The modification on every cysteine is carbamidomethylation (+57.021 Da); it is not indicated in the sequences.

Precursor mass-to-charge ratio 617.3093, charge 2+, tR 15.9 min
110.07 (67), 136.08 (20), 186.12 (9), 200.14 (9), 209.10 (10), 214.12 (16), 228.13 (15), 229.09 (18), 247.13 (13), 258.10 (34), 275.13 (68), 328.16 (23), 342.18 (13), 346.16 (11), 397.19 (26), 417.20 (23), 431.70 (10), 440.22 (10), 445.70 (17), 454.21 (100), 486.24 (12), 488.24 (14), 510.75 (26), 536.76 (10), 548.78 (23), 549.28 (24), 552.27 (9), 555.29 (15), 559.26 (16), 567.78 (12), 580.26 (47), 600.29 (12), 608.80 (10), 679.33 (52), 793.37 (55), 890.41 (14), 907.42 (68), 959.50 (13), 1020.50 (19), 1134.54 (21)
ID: VNLDQLEQM[Oxidation]K
Match confidence: 0.85
Competing matches: none found
Formula: C51H88N14O19S; Theoretical neutral mass: 1232.6071 Da; Precursor mass error: -2.5 ppm; Explained intensity: 32%; Cleavages seen: 3 of 9; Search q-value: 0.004; Organism: Homo sapiens; Order not fixed by the main ion series: D4-K10
Peak annotations:
110.07 67 unknown
136.08 20 unknown
186.12 9 a2
200.14 9 unknown
209.10 10 unknown
214.12 16 b2
228.13 15 unknown
229.09 18 unknown
247.13 13 unknown
258.10 34 unknown
275.13 68 unknown
328.16 23 unknown
342.18 13 unknown
346.16 11 unknown
397.19 26 unknown
417.20 23 unknown
431.70 10 unknown
440.22 10 unknown
445.70 17 y7-NH3++
454.21 100 y7++
486.24 12 unknown
488.24 14 unknown
510.75 26 y8++
536.76 10 unknown
548.78 23 unknown
549.28 24 unknown
552.27 9 unknown
555.29 15 unknown
559.26 16 y9-NH3++
567.78 12 y9++
580.26 47 unknown
600.29 12 unknown
608.80 10 precursor-NH3++
679.33 52 unknown
793.37 55 unknown
890.41 14 unknown
907.42 68 y7
959.50 13 unknown
1020.50 19 y8
1134.54 21 y9

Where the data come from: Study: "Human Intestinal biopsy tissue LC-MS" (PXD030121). The sample originates from Homo sapiens. Experimental condition: material: colon biopsy tissue; clinical group: severe ulcerative colitis; treatment: none (no infliximab history). Cleaved with trypsin. Acquisition details: instrument Orbitrap Exploris 480, fragmentation HCD.